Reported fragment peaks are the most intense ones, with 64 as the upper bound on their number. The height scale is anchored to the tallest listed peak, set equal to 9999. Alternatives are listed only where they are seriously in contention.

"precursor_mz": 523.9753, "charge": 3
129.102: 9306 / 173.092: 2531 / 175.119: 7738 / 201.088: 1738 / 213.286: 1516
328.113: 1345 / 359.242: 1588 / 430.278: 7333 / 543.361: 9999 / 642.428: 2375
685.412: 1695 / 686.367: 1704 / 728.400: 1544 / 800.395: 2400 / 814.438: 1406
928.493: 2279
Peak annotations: y1 175.119 | y3 359.242 | y4 430.278 | y5 543.361 | y6 642.428 | y12++ 685.412 | b2 201.088 | b7 800.395 | b8 928.493 | a2 173.092
Top hit: AEQSRLDKVIALAR (0.99)
Modifications: none
Molecular formula: C67H120N22O21
Precursor error: +2.7 ppm
Intensity explained: 70%
Bonds covered: 7 of 13
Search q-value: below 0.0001
Order taken from the database: A1-E2, Q3-D7, L12-A13

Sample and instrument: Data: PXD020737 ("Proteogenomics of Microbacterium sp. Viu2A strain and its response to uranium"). Sampled organism(s): Microbacterium sp. Sample details: strain: Viu2A. Protein digestion was performed with trypsin. Tandem mass spectra were obtained on Q Exactive HF.